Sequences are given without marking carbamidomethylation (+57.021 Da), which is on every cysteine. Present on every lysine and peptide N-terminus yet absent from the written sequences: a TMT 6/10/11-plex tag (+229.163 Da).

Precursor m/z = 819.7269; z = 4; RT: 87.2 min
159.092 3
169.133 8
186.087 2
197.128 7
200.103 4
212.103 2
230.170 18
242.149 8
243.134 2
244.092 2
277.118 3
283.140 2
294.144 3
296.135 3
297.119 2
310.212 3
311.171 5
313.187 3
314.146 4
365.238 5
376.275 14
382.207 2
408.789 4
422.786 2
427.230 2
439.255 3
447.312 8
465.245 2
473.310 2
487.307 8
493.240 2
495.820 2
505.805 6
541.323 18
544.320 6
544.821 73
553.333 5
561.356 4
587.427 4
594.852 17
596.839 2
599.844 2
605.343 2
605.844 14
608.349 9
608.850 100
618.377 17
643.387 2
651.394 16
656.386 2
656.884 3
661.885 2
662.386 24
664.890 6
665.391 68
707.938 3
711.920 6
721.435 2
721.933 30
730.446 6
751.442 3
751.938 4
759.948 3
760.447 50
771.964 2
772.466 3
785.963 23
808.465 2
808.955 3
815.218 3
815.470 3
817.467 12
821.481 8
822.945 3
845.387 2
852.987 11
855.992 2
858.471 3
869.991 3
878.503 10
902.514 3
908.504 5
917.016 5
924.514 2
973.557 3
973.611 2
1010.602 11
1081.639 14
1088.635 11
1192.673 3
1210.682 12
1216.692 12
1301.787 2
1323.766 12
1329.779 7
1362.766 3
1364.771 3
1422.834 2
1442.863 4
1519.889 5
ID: none found
Observed mass: 3274.878 Da

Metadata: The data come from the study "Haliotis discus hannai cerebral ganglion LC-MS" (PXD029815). organism=Haliotis discus hannai. The study asks why abalone movement behaviour differs between day and night. Cerebral ganglia of Haliotis discus hannai were collected at midnight (group D) and noon (group L) and compared by TMT quantitative proteomics; the labelled peptide mix was fractionated into 10 fractions, each run once. Recorded for this sample: run type: fraction series; material: cerebral ganglion; time of day: 00:00 (group D) and 12:00 (group L) mixed in TMT set. Proteins were proteolysed with trypsin. Acquisition details: instrument LTQ FT, fragmentation HCD.